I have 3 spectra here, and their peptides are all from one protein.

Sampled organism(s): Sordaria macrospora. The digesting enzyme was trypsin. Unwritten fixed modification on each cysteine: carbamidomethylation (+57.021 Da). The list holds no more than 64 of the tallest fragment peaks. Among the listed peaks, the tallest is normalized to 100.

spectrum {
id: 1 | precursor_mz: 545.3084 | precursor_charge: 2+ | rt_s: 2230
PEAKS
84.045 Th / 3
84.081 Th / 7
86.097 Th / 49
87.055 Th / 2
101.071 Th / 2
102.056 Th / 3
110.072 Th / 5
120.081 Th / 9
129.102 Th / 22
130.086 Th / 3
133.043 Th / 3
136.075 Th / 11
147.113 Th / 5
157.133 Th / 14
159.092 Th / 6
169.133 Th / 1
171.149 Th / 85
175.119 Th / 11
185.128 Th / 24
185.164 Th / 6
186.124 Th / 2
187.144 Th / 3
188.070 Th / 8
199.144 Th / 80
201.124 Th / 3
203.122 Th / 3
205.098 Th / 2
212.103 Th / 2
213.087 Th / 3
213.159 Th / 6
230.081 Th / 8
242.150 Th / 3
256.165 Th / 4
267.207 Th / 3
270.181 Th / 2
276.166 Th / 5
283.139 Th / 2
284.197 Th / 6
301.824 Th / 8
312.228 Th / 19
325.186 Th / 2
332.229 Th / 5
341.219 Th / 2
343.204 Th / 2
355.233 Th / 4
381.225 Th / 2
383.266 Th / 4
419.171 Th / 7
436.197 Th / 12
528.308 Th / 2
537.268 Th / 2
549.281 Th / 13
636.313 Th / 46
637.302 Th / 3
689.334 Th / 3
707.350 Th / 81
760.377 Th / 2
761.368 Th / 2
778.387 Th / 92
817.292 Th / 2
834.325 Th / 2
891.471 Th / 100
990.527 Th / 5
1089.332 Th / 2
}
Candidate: VVLAASICTR
ID confidence: 0.99
Fragment ions:
imm(L/I) 86.097
imm(C(cam)) 133.043
int. LA-CO 157.133
a2 171.149
y1 175.119
int. LA 185.128
int. VL-CO 185.164
b2 199.144
int. SI 201.124
int. VL 213.159
int. LAA 256.165
y2 276.166
int. VLA 284.197
b3 312.228
int. VLAA 355.233
b4 383.266
y3-NH3 419.171
y3 436.197
y4 549.281
y5 636.313
y6-H2O 689.334
y6 707.350
y7-H2O 760.377
y7 778.387
y8 891.471

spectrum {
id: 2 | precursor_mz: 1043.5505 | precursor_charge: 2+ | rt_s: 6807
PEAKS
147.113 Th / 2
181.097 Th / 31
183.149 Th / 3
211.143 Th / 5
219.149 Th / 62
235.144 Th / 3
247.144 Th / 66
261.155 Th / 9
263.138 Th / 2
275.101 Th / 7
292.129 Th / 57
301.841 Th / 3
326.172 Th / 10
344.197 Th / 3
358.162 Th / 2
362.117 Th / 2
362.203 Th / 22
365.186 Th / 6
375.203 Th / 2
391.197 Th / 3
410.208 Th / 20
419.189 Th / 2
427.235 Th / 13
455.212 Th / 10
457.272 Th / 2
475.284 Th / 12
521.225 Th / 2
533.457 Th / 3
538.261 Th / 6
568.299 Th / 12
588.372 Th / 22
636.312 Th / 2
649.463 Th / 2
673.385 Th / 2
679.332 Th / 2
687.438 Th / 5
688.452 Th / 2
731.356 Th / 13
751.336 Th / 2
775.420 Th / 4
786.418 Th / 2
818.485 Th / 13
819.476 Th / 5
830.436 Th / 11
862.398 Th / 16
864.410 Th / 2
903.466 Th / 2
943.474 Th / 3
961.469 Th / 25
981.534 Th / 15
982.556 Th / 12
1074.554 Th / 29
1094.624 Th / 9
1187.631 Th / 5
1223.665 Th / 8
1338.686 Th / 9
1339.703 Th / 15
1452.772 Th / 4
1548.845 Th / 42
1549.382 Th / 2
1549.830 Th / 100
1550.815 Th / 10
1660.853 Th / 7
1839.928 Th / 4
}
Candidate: FVYQPLDELYMVLITNK
ID confidence: 0.99
Fragment ions:
y1 147.113
int. PL-CO 183.149
int. PL 211.143
a2 219.149
int. VY-CO 235.144
b2 247.144
y2 261.155
int. VY 263.138
int. YQ 292.129
int. PLD 326.172
y3-H2O 344.197
int. LDE 358.162
y3 362.203
int. VYQ 391.197
b3 410.208
int. PLDE 455.212
y4-H2O 457.272
y4 475.284
int. DELY 521.225
b4 538.261
int. PLDEL 568.299
y5 588.372
y6 687.438
int. PLDELY 731.356
y7 818.485
y14-NH3++ 830.436
y8 981.534
y9 1094.624
y10 1223.665
y11 1338.686
y13 1548.845
y15 1839.928

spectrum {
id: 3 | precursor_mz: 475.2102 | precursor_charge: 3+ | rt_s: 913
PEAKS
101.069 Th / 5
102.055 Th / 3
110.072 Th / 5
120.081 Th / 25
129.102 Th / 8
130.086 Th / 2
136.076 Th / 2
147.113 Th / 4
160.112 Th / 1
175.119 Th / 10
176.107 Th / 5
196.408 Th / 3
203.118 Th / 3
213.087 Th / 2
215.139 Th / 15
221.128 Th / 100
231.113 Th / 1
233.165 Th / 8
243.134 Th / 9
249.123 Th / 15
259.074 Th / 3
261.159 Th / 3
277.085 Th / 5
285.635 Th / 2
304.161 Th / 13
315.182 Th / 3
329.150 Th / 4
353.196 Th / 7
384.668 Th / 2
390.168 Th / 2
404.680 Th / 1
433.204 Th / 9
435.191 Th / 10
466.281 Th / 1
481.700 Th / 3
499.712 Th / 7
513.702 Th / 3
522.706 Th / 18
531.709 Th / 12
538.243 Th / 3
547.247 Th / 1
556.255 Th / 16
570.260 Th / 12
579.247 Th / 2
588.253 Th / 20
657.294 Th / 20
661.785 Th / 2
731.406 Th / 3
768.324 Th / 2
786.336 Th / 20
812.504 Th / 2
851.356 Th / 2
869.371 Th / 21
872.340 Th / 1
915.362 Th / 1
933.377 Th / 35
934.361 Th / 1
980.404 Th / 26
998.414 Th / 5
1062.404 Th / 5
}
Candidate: TFLEM[+15.9949]ESHEER
ID confidence: 0.99
Fragment ions:
imm(E) 102.055
imm(H) 110.072
imm(F) 120.081
y1 175.119
int. LE-CO 215.139
a2 221.128
b2-H2O 231.113
int. FL-CO 233.165
int. LE 243.134
b2 249.123
int. EM[+15.9949]-H2O 259.074
int. FL 261.159
int. EM[+15.9949] 277.085
y4++ 285.635
y2 304.161
y5++ 329.150
y6-H2O++ 384.668
int. LEM[+15.9949] 390.168
y3 433.204
y8-CH4SO++ 499.712
y8-H2O++ 522.706
y8++ 531.709
y9-CH4SO++ 556.255
y4 570.260
y9-H2O++ 579.247
y9++ 588.253
y5 657.294
y10++ 661.785
y6-H2O 768.324
y6 786.336
y7-CH4SO 869.371
y7-H2O 915.362
y7 933.377
y8-CH4SO 998.414
y8 1062.404

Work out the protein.
Coatomer subunit delta (SMACR_01924, A0A8S8ZHH7).

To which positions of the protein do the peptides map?
VVLAASICTR (2-11), FVYQPLDELYMVLITNK (56-72), TFLEMESHEER (132-142).

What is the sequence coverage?
Of the 513 residues in the protein, the peptides cover 38, or 7%.